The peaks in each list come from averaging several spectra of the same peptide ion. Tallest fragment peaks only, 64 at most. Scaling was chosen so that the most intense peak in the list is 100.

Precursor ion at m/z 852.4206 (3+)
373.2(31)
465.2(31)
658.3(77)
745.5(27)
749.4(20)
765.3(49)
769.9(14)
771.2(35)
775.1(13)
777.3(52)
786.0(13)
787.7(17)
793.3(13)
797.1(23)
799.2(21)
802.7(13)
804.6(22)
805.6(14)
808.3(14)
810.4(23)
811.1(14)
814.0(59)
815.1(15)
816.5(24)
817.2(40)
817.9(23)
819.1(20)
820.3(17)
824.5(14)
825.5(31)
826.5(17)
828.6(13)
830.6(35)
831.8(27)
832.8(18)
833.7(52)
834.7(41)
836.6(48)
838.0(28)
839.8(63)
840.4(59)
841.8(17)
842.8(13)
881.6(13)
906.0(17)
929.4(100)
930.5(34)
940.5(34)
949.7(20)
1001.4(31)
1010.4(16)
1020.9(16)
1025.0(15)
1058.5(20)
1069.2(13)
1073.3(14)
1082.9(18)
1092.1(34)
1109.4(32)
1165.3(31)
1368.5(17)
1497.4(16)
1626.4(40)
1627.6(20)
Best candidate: LLPSSGPSAAEVSTAEEPSSPSTPTR
Reliability: firm
Monoisotopic mass: 2554.2399 Da | Share of listed intensity explained: 39%
Peak assignments: y3 = 373.2; y9++ = 465.2; y6 = 658.3; b16++ = 749.4; b9 = 810.4; b17++ = 814.0; y16++ = 838.0; b19++ = 906.0; y9 = 929.4; y9 isotope = 930.5; b20-H2O++ = 940.5; b20++ = 949.7; y20++ = 1001.4; b11 = 1010.4; y21-NH3++ or y21-H2O++ = 1020.9; y10 = 1058.5; y22++ = 1073.3; b23++ = 1092.1; b12 = 1109.4; y24++ = 1165.3; b15 = 1368.5

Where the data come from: Sample species: Rattus norvegicus. Precursor fragmentation: CID. Fragment m/z values are accurate only to about 0.5.